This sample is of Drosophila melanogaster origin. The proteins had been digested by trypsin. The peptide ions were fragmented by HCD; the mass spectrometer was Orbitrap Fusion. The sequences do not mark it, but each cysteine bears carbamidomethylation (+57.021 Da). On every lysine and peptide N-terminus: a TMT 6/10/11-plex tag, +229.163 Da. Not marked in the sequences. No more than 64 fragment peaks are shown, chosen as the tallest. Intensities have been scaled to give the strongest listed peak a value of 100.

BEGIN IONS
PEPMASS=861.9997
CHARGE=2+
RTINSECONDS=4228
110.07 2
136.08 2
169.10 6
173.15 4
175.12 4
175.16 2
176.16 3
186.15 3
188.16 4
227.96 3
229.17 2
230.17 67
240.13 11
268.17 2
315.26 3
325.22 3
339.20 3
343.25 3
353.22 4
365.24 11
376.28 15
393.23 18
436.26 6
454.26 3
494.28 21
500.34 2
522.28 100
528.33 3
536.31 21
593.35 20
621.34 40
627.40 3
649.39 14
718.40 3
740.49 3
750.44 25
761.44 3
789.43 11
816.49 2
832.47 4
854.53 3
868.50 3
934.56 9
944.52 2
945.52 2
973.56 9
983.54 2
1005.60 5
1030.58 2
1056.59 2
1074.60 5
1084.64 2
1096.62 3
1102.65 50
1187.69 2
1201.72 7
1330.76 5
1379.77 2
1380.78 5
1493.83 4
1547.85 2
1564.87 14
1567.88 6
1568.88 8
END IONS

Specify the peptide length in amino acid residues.
The peptide has 11 residues.

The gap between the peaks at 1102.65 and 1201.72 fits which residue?
Gap: 99.07 | Match: valine (V) | Residue mass: 99.07

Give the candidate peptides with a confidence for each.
{"YEVPAAITLCK": 0.99}

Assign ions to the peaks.
* 522.28 = b2
* 230.17 = cleaved tag
* 1102.65 = y8
* 621.34 = b3
* 750.44 = y4
* 494.28 = a2
* 536.31 = y2
* 593.35 = a3
* 393.23 = b1
* 376.28 = y1
* 649.39 = y3
* 240.13 = PAA internal
* 365.24 = a1
* 789.43 = b5
* 973.56 = b7
* 934.56 = y6
* 1201.72 = y9
* 169.10 = PA internal
* 1074.60 = b8
* 1330.76 = y10
* 1005.60 = y7
* 353.22 = PAAI internal
* 454.26 = PAAIT internal
* 718.40 = b4
* 761.44 = a5
* 339.20 = VPAA internal
* 1056.59 = b8-H2O
* 268.17 = VPA internal
* 136.08 = imm Y
* 1187.69 = b9
* 1084.64 = y8-H2O

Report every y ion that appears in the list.
y1, y2, y3, y4, y6, y7, y8, y9 and y10.

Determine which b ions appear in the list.
b1, b2, b3, b4, b5, b7, b8 and b9.

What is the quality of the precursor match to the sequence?
The theoretical value, m/z 861.9969, yields a relative error of +3.3 ppm.